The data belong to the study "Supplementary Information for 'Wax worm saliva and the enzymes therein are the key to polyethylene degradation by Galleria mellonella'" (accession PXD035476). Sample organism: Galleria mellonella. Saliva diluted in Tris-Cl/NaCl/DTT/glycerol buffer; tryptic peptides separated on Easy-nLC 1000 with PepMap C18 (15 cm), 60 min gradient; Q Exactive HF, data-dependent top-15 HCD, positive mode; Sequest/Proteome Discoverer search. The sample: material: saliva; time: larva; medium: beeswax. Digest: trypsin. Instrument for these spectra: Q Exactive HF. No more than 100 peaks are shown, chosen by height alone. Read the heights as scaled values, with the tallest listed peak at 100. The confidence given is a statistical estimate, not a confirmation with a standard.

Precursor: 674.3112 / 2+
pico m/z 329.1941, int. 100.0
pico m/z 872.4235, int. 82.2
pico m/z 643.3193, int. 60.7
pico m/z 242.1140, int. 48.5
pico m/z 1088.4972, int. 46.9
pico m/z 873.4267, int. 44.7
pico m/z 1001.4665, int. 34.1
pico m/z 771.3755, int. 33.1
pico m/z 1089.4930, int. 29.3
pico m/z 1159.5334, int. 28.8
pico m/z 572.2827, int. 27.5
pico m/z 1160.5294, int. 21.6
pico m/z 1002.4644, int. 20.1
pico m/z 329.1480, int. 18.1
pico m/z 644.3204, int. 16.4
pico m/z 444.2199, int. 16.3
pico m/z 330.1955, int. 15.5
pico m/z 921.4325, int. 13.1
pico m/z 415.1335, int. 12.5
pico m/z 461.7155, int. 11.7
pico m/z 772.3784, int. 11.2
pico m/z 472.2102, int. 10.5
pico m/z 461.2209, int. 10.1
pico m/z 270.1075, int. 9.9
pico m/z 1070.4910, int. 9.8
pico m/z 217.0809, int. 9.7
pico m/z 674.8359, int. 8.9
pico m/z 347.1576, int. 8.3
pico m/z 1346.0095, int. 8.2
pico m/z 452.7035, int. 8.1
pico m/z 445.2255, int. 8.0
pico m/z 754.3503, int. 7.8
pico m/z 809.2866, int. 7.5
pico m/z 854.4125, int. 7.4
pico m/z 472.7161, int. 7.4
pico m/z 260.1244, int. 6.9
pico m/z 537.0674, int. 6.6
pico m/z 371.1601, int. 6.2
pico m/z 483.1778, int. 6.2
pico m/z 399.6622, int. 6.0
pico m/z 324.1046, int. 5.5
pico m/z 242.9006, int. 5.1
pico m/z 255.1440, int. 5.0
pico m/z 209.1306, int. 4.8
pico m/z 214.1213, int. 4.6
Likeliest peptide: STASETQAQDGPR [0.99]
Formula: C52H86N18O24 | Calculated mass: 1346.6062 Da | Error: +1.2 ppm | Intensity explained: 84% | Bonds covered: 9 of 12 | Protein's organism: Galleria mellonella | Neutral mass: 1346.608 Da | Residues whose order the peaks leave open: S1-T2, G11-R13
Peak labels: 217.0809: internal-SE | 242.1140: b3-H2O | 255.1440: y2-NH3 | 260.1244: b3 | 270.1075: internal-DGP | 329.1480: b4-H2O | 329.1941: y3 | 330.1955: y3 13C | 347.1576: b4 | 444.2199: y4 | 445.2255: y4 13C | 572.2827: y5 | 643.3193: y6 | 644.3204: y6 13C | 754.3503: y7-NH3 | 771.3755: y7 | 772.3784: y7 13C | 854.4125: y8-H2O | 872.4235: y8 | 873.4267: y8 13C | 1001.4665: y9 | 1002.4644: y9 13C | 1070.4910: y10-H2O | 1088.4972: y10 | 1089.4930: y10 13C | 1159.5334: y11 | 1160.5294: y11 13C